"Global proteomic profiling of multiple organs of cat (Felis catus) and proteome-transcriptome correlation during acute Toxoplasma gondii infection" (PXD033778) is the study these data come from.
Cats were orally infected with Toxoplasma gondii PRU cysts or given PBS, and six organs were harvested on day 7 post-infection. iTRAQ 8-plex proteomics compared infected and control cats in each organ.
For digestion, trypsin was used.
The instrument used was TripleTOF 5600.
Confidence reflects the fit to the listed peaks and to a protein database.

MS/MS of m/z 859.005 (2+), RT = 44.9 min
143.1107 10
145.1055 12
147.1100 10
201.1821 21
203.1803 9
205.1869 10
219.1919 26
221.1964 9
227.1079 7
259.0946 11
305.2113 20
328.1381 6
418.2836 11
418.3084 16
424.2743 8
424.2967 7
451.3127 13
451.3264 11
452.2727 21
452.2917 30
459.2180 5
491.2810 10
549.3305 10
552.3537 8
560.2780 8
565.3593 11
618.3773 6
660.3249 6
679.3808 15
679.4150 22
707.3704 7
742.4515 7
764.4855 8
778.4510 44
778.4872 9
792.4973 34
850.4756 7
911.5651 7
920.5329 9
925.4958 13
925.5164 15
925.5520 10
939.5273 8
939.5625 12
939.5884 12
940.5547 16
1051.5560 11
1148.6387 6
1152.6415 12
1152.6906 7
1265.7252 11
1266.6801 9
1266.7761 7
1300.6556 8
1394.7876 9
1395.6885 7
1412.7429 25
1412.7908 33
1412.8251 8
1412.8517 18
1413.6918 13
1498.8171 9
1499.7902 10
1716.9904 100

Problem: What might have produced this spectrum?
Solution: (+304.21)-FINLFPETK(+304.21)
Conf.: 99%

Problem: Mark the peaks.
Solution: 305.2113 [cleaved tag] | 424.2743 [a1] | 451.3127 [y1] | 452.2727 [b1] | 552.3537 [y2] | 565.3593 [b2] | 778.4510 [y4] | 850.4756 [p-NH3(2+)] | 925.5164 [y5] | 1152.6415 [y7] | 1265.7252 [y8] | 1266.6801 [b8] | 1716.9904 [p]